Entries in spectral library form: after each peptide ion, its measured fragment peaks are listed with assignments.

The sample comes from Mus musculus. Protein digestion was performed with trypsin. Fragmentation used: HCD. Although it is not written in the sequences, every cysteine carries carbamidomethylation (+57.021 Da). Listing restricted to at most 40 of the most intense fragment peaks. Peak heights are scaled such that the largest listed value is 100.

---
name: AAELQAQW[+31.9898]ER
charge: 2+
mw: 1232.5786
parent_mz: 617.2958
mz: [102.056, 112.051, 115.087, 120.081, 129.103, 131.118, 136.062, 143.082, 152.057, 175.119, 197.128, 201.087, 211.401, 211.405, 211.412, 215.139, 225.123, 242.150, 243.134, 244.130, 272.124, 303.976, 304.162, 312.049, 330.060, 353.182, 357.213, 385.208, 416.189, 505.203, 522.230, 650.290, 715.374, 721.327, 831.374, 832.358, 849.385, 885.479, 962.470, 1091.508]
intensity: [15, 24, 46, 4, 9, 10, 71, 76, 8, 21, 4, 8, 7, 42, 4, 10, 5, 18, 7, 4, 61, 17, 4, 17, 10, 7, 4, 16, 12, 14, 17, 29, 4, 100, 7, 17, 74, 10, 40, 15]
ion: ["imm(E)", null, "a2", null, null, null, null, "b2", null, "y1", null, "internal AE", null, null, null, "internal EL-CO", "internal EL-H2O", "internal LQ", "internal EL", "a3", "b3", null, "y2", null, null, null, "a4", "b4", "y6-H2O²⁺", "y3-NH3", "y3", "y4", null, "y5", "y6-H2O", "y6-NH3", "y6", null, "y7", "y8"]
Match probability: 0.90

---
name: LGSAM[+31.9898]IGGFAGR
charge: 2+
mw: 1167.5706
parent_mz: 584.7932
mz: [120.081, 129.103, 131.082, 136.043, 136.062, 143.118, 159.065, 159.077, 171.113, 175.119, 183.113, 198.088, 200.140, 201.124, 209.682, 228.134, 235.075, 240.134, 249.127, 258.145, 303.177, 303.980, 304.096, 322.107, 379.129, 464.217, 474.202, 492.212, 507.268, 562.831, 564.289, 577.303, 677.373, 682.425, 696.358, 753.371, 840.404, 911.441, 998.474, 1055.495]
intensity: [8, 10, 5, 6, 10, 8, 35, 5, 22, 21, 5, 6, 18, 5, 23, 6, 10, 8, 5, 12, 5, 5, 7, 17, 14, 5, 7, 7, 13, 8, 100, 6, 41, 9, 5, 14, 40, 20, 15, 25]
ion: ["imm(F)", null, "internal SA-CO", null, null, "a2", null, "internal SA", "b2", "y1", null, null, null, null, null, "internal IGG", "internal AM[+31.9898]", "b3-H2O", null, "b3", "y3", null, "internal SAM[+31.9898]-H2O", "internal SAM[+31.9898]", "internal GSAM[+31.9898]", "a5", "b5-H2O", "b5", "y5", null, "y6", null, "y7", null, null, null, "y8", "y9", "y10", "y11"]
Match probability: 0.90

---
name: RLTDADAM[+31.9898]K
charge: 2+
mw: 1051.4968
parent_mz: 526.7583
mz: [101.108, 112.051, 112.087, 129.103, 130.087, 136.043, 136.062, 147.113, 152.057, 157.109, 210.677, 210.683, 235.075, 292.133, 303.973, 310.143, 330.061, 381.180, 400.196, 400.236, 400.250, 469.240, 486.267, 496.207, 517.749, 518.243, 557.304, 567.245, 600.346, 655.305, 672.332, 715.375, 726.343, 743.369, 783.316, 798.411, 878.402, 896.401, 906.400, 924.409]
intensity: [3, 13, 2, 38, 27, 19, 42, 51, 8, 3, 21, 34, 4, 4, 11, 39, 2, 44, 2, 4, 3, 3, 32, 3, 7, 12, 10, 21, 7, 4, 100, 3, 3, 53, 3, 4, 9, 3, 42, 4]
ion: ["imm(K)", null, "imm(R-NH3)", "y1-H2O", "y1-NH3", null, null, "y1", null, null, null, null, "internal AM[+31.9898]", "y2-H2O", null, "y2", null, "y3", null, null, null, "b4-NH3", "b4", "y4", "parent-H2O²⁺", "parent-NH3²⁺", "b5", "y5", null, "b6-NH3", "b6", "a7", "b7-NH3", "b7", "y7", null, "a8", "y8", "b8", null]
Match probability: 0.90

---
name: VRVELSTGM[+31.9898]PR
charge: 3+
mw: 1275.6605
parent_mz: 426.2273
mz: [102.056, 110.072, 120.081, 129.102, 136.062, 175.119, 201.124, 211.377, 228.650, 239.150, 242.648, 255.145, 256.177, 272.172, 285.192, 297.139, 322.645, 336.203, 354.711, 355.245, 383.222, 402.246, 411.247, 414.220, 435.202, 456.293, 484.288, 492.224, 501.314, 524.330, 569.377, 593.271, 597.372, 611.363, 644.283, 666.394, 676.342, 680.304, 684.404, 708.415]
intensity: [11, 7, 13, 8, 9, 23, 6, 9, 8, 11, 10, 18, 10, 25, 7, 5, 17, 10, 27, 6, 12, 12, 16, 9, 10, 13, 100, 58, 21, 10, 11, 44, 33, 22, 57, 15, 9, 23, 8, 7]
ion: ["imm(E)", null, "b2-NH3²⁺", null, null, "y1", "internal LS", null, null, "b2-NH3", "b4²⁺", "y2-NH3", "b2", "y2", null, "y5²⁺", null, null, null, "b3", null, null, null, null, "y3", "a4", "b4", "y4", null, null, "a5", "y5", "b5", null, null, "b6-H2O", null, "y6", "b6", null]
Match probability: 0.90